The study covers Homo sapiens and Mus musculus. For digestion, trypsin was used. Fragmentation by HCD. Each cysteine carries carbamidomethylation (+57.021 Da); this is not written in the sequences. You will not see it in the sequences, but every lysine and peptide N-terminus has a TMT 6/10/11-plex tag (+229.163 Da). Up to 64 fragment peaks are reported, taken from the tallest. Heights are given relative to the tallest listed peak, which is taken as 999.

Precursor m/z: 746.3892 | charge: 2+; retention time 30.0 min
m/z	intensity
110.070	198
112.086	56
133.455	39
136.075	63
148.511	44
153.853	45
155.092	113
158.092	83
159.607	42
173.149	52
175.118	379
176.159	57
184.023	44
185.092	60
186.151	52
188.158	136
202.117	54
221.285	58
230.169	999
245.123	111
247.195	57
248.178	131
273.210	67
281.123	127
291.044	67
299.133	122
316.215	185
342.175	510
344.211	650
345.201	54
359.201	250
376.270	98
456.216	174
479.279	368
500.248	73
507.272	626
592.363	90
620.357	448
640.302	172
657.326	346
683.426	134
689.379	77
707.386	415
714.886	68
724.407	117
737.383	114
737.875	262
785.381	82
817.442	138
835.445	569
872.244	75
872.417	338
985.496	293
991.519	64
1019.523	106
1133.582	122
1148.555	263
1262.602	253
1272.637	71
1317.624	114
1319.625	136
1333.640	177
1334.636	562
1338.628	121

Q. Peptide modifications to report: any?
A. None to report.

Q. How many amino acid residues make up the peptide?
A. 11 residues in total.

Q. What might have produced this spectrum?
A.
1) NYLSQPSNPSR | very strong

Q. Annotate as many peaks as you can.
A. y1 +R at 175.118 | y3 +PS at 359.201 | y6 +PSN at 657.326 | y7 +Q at 785.381 | y8 +S at 872.417 | y9 +L at 985.496 | y10 +Y at 1148.555 | b1 +N at 344.211 | b2 +Y at 507.272 | b3 +L at 620.357 | b4 +S at 707.386 | b5 +Q at 835.445 | b7 +PS at 1019.523 | b8 +N at 1133.582 | y1-NH3 at 158.092 | y2-NH3 at 245.123 | y3-NH3 at 342.175 | y4-NH3 at 456.216 | y6-NH3 at 640.302 | b4-H2O at 689.379 | b5-H2O at 817.442 | a1 at 316.215 | a2 at 479.279 | a3 at 592.363 | precursor-H2O++ at 737.383 | precursor-NH3++ at 737.875 | PS internal at 185.092 | PSN-H2O internal at 281.123 | PSN internal at 299.133 | imm. R-NH3 at 112.086 | imm. Y at 136.075 | intact tag at 230.169

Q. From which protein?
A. Endothelial lipase (Lipg, Q9WVG5, Mus musculus), residues 432 to 442.

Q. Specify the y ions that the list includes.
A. y1, y3, y6, y7, y8, y9 and y10.